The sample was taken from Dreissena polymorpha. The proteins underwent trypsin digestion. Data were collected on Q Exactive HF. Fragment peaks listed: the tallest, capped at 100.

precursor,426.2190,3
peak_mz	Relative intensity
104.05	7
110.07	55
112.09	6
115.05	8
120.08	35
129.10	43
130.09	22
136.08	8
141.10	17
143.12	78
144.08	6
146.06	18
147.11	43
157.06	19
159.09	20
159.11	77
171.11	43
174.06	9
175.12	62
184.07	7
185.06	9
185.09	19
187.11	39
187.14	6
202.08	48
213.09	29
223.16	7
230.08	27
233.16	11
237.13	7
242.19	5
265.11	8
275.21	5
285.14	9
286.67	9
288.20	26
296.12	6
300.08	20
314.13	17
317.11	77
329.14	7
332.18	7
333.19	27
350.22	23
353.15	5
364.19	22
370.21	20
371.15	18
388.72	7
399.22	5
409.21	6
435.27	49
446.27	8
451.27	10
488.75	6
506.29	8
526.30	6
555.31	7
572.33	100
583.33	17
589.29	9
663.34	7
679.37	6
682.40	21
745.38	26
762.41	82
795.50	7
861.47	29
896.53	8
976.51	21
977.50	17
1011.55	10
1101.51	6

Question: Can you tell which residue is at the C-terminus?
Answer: R, that is, arginine.

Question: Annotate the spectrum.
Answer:
175.12 y1
288.20 y2
435.27 y3
572.33 y4
286.67 y4++
762.41 y5
861.47 y6
976.51 y7
364.19 y8+++
589.29 y9++
187.11 b2
555.31 y4-NH3
745.38 y5-NH3
159.11 a2
184.07 internal SN-H2O
202.08 internal SN
230.08 internal ND
285.14 internal HF
317.11 internal SND
329.14 internal NDV
110.07 imm. H
112.09 imm. R-NH3
120.08 imm. F
159.09 imm. W

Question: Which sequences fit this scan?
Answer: {"VSNDVW(kyn)HFLR": "90%"}